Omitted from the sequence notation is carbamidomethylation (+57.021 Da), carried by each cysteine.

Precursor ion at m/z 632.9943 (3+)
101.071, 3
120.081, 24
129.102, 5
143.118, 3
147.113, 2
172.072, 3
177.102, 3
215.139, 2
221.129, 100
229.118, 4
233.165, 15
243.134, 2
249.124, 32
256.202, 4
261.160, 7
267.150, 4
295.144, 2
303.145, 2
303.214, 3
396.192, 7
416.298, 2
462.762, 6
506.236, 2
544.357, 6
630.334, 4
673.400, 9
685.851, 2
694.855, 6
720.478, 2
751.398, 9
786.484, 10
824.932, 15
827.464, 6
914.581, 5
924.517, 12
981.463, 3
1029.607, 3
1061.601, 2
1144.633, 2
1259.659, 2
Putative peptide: TFFLEDDDKLEQIRK
Confidence: very strong, 99%
PTMs: none; Calculated mass: 1895.9629 Da; Precursor error: -1.0 ppm; Explained intensity: 84%; Bonds covered: 13 of 14
Peak assignments: 101.071 imm(Q), 120.081 imm(F), 129.102 y1-H2O, 147.113 y1, 215.139 internal LE-CO, 221.129 a2, 233.165 internal FL-CO, 243.134 internal LE, 249.124 b2, 261.160 internal FL, 267.150 internal FF-CO, 295.144 internal FF, 303.214 y2, 396.192 b3, 416.298 y3, 544.357 y4, 630.334 y10++, 673.400 y5, 685.851 y11-H2O++, 694.855 y11++, 751.398 y12++, 786.484 y6, 824.932 y13++, 914.581 y7, 1029.607 y8, 1144.633 y9, 1259.659 y10

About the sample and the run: Source organism: Homo sapiens. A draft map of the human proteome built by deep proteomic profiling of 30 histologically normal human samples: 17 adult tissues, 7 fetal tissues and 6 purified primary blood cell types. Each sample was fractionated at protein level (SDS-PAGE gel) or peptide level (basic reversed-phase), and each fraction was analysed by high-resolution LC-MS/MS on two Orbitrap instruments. The sample: clinical group: histologically normal; time: adult; material: monocytes; extract: basic reversed-phase peptide fractionation; method: basic reversed-phase fractionation, LTQ Orbitrap Velos; fraction: 07. Peptides were fragmented with HCD.